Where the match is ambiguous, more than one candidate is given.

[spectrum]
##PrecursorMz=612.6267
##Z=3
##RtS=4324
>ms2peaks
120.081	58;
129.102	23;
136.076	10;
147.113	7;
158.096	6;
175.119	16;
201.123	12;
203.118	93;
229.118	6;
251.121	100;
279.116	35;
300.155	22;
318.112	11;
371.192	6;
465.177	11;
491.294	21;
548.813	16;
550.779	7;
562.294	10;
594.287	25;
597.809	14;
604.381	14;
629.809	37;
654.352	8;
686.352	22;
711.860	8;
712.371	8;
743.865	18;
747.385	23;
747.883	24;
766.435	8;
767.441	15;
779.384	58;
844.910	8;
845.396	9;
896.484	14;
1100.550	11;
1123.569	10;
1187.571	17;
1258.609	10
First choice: FMADIASGM[Oxidation]EYLSTKR (very strong, 99%)
Mods: oxidation on M9; Matched intensity: 79%; Bond coverage: 12 of 15; Protein match: Tyrosine-protein kinase receptor UFO (AXL, P30530); Organism: Homo sapiens; Neutral mass: 1834.858 Da; Order not shown by the fragments: G8-M9, S13-K15
Identified fragments:
* 120.081 = imm(F)
* 136.076 = imm(Y)
* 175.119 = y1
* 201.123 = int LS
* 229.118 = int DI
* 251.121 = a2
* 279.116 = b2
* 300.155 = int ADI
* 318.112 = int MAD
* 371.192 = int ADIA
* 465.177 = b4
* 491.294 = y4
* 550.779 = y9²⁺
* 562.294 = y10-CH4SO²⁺
* 594.287 = y10²⁺
* 597.809 = y11-CH4SO²⁺
* 604.381 = y5
* 629.809 = y11²⁺
* 654.352 = y12-CH4SO²⁺
* 686.352 = y12²⁺
* 743.865 = y13²⁺
* 747.385 = y14-CH4SO²⁺
* 747.883 = y14-CH4SO²⁺ iso1
* 767.441 = y6
* 779.384 = y14²⁺
* 844.910 = y15²⁺
* 896.484 = y7
* 1100.550 = y9
* 1123.569 = y10-CH4SO
* 1187.571 = y10
* 1258.609 = y11

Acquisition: Sample species: Homo sapiens. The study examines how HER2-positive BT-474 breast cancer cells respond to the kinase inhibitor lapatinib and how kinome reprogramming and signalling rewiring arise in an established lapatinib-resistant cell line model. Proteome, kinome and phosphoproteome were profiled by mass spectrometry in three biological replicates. Recorded for this sample: material: cultured breast cancer cells. The protein sample was treated with trypsin for digestion. Peptide fragmentation: HCD.